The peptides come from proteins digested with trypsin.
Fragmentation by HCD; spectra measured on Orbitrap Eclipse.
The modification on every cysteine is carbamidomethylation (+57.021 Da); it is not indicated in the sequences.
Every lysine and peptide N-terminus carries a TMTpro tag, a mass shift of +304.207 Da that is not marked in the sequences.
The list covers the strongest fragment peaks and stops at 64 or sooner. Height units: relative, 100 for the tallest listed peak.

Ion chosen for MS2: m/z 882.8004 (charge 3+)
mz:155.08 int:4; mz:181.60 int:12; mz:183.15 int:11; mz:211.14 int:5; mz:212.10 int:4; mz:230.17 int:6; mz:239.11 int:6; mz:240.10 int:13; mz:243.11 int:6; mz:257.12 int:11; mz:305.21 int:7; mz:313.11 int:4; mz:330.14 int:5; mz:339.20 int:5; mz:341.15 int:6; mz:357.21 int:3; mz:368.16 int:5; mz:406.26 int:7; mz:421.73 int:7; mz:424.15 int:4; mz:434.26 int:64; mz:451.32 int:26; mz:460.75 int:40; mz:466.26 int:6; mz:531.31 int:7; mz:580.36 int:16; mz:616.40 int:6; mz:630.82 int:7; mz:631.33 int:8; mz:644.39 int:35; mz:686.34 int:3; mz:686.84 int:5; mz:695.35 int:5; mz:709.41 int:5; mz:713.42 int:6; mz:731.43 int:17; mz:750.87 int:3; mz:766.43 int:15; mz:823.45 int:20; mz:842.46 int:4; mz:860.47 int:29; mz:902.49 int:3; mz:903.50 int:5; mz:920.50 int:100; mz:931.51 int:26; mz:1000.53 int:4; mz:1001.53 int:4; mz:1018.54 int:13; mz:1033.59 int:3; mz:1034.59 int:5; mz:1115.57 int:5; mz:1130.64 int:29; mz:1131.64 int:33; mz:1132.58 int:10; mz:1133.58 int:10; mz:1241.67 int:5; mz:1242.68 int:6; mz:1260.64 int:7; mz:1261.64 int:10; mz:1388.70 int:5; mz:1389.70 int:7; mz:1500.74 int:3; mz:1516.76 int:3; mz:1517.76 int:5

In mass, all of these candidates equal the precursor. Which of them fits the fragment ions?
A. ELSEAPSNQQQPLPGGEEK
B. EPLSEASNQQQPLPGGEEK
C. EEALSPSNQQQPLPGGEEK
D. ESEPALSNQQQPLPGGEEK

Option: B; peptide: EPLSEASNQQQPLPGGEEK.

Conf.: 0.99
Fragment annotation:
451.32 y1
580.36 y2
709.41 y3
766.43 y4
823.45 y5
920.50 y6
460.75 y6(2+)
1033.59 y7
1130.64 y8
434.26 b1
531.31 b2
644.39 b3
731.43 b4
860.47 b5
931.51 b6
1018.54 b7
1132.58 b8
1260.64 b9
1388.70 b10
1516.76 b11
902.49 y6-18
1241.67 y9-17
713.42 b4-18
842.46 b5-18
1000.53 b7-18
406.26 a1
616.40 a3
155.08 int. PG
183.15 int. PL-28
211.14 int. PL
212.10 int. PGG
243.11 int. NQ
257.12 int. QQ
330.14 int. SNQ
339.20 int. QPL
341.15 int. PGGE
305.21 intact tag
1001.53 b7-18 M+1
1131.64 y8 M+1
1133.58 b8 M+1
1242.68 y9-17 M+1
1261.64 b9 M+1
1389.70 b10 M+1
1517.76 b11 M+1